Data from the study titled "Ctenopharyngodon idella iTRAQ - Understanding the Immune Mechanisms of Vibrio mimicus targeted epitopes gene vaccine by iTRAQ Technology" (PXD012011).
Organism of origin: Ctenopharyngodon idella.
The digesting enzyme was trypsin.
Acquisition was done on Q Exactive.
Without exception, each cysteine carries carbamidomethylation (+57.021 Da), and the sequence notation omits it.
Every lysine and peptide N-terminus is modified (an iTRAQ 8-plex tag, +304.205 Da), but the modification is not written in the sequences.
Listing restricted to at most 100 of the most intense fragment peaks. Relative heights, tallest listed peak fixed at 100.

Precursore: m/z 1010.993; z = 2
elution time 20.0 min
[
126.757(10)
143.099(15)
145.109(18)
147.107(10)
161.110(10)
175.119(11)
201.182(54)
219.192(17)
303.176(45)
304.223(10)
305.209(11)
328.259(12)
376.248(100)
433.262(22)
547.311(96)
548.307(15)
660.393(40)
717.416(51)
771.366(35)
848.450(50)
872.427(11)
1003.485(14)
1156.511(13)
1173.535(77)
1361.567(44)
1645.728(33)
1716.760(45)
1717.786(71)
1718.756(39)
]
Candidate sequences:
1. AGNIGMP[Oxidation]GMTGPQGEAGR [good]
2. AGNIGMPGM[Oxidation]TGPQGEAGR [speculative]
Mods: oxidation on P7; Explained intensity: 65%; Protein's organism: Ctenopharyngodon idella; Precursor neutral mass: 2019.971 Da; Termini: one end was not made by the enzyme; Residues the ladder does not order: P7-M9, G11-E15, A16-G17
Annotation, assuming the first: 376.248 (b(1)+), 547.311 (b(3)+), 1173.535 (y(12)+), 717.416 (b(5)+), 848.450 (b(6)+), 303.176 (y(3)+), 1361.567 (y(14)+), 660.393 (b(4)+), 771.366 (y(8)+), 1645.728 (y(17)+), 433.262 (b(2)+), 1156.511 (y(12)-NH3+), 872.427 (y(9)+), 175.119 (y(1)+), 305.209 (tag ion)